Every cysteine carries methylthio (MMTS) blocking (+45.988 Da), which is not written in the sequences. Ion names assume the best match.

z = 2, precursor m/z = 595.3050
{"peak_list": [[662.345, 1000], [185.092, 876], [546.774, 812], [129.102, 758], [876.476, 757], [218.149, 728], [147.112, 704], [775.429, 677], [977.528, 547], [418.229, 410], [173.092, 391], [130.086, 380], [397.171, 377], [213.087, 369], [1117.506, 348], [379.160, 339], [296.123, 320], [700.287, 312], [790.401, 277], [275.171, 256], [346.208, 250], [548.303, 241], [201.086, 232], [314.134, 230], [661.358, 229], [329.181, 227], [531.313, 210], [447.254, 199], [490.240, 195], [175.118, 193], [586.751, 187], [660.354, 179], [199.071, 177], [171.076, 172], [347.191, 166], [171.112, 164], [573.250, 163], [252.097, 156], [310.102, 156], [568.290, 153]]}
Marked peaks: y1 +K = 147.112 | y2 +A = 218.149 | y3 +G = 275.171 | y4 +A = 346.208 | y5 +T = 447.254 | y6 +T = 548.303 | y7 +N = 662.345 | y8 +I = 775.429 | y9 +T = 876.476 | y10 +T = 977.528 | b2 +DP = 213.087 | b3 +T = 314.134 | y1-H2O = 129.102 | y1-NH3 = 130.086 | y4-NH3 = 329.181 | b3-H2O = 296.123 | b4-H2O = 397.171 | a2 = 185.092 | TA internal = 173.092
Putative peptide: DPTTINTTAGAK - 0.99
Mods: none; Formula: C49H84N14O20; Calculated monoisotopic mass: 1188.5986 Da; Intensity explained: 64%; Bonds covered: 10 of 11; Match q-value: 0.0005; Source protein: ABC transporter domain-containing protein (AXG93_4201s1400, A0A176WB83); Measured neutral mass: 1188.595 Da; Order not shown by the fragments: D1-P2

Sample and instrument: Organism(s): Marchantia polymorpha. The digestion used trypsin. Peptides were fragmented with HCD and the spectra were recorded on Orbitrap Exploris 480.